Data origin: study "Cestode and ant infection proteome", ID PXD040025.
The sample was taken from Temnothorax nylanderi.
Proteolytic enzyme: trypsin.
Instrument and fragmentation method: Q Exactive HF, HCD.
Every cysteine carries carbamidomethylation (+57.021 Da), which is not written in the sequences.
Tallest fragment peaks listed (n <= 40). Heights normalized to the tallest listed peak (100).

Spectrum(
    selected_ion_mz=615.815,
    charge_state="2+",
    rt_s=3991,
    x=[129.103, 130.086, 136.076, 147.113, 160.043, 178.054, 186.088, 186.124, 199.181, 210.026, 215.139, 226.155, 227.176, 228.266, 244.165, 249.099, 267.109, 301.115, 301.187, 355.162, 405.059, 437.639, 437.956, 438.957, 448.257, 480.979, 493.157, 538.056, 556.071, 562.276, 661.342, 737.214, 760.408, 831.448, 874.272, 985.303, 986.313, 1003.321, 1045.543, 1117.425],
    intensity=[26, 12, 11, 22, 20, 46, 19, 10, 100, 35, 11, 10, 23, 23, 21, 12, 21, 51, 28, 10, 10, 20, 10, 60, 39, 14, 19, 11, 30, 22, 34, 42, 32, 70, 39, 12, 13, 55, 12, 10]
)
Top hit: ANDVAVVSGWGR
How sure: confident
Mods: none | Intensity explained: 23% | Source protein: chymotrypsin (DBV15_01636, A0A4S2L132) | Observed mass: 1229.615 Da
Peak identities: [(562.276, "y5"), (661.342, "y6"), (760.408, "y7"), (831.448, "y8"), (1045.543, "y10"), (186.088, "b2"), (301.115, "b3")]